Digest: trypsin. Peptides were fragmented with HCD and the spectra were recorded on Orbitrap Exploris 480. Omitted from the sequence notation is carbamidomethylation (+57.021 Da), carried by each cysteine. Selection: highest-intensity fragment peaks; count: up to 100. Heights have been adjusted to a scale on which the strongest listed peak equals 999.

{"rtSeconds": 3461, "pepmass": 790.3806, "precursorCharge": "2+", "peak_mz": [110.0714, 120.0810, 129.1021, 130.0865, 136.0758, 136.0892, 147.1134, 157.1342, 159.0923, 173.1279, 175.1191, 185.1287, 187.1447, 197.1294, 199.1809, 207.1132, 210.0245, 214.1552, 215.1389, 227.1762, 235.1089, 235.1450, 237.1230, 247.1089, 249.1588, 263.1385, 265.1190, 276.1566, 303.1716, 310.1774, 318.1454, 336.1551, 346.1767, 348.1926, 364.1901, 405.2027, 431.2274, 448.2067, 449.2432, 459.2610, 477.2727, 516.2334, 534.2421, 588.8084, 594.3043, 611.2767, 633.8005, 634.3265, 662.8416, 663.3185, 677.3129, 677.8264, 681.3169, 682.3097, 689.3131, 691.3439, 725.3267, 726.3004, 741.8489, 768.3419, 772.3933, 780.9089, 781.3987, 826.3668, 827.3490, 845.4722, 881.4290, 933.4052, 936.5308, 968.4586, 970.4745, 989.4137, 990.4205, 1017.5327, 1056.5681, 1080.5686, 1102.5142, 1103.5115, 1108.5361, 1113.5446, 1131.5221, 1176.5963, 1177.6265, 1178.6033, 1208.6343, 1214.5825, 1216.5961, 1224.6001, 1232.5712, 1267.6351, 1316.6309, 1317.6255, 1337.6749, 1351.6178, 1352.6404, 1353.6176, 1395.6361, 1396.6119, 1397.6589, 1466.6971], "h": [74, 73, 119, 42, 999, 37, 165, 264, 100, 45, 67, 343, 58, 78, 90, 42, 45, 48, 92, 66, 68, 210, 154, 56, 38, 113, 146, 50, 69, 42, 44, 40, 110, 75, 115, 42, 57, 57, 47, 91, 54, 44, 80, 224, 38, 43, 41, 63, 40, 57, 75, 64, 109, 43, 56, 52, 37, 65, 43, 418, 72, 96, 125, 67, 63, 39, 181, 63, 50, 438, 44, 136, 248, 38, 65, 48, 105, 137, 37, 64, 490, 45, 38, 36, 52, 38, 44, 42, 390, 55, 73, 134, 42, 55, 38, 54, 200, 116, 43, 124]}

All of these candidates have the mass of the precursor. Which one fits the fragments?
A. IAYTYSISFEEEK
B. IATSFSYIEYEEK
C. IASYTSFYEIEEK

The peptide is IAYTYSISFEEEK (A).

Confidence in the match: confident, 99%
Interpreted peaks: 120.0810 = imm. F | 129.1021 = y1-H2O | 130.0865 = y1-NH3 | 136.0758 = imm. Y | 147.1134 = y1 | 157.1342 = a2 | 185.1287 = b2 | 207.1132 = AY-CO internal | 235.1089 = AY internal | 237.1230 = YT-CO internal | 247.1089 = YT-H2O internal | 265.1190 = YT internal | 276.1566 = y2 | 318.1454 = AYT-H2O internal | 336.1551 = AYT internal | 346.1767 = YSI-H2O internal | 348.1926 = b3 | 364.1901 = YSI internal | 405.2027 = y3 | 431.2274 = b4-H2O | 449.2432 = b4 | 516.2334 = y4-H2O | 534.2421 = y4 | 681.3169 = y5 | 689.3131 = y11-H2O++ | 725.3267 = y12-NH3++ | 768.3419 = y6 | 881.4290 = y7 | 968.4586 = y8 | 1131.5221 = y9 | 1232.5712 = y10 | 1395.6361 = y11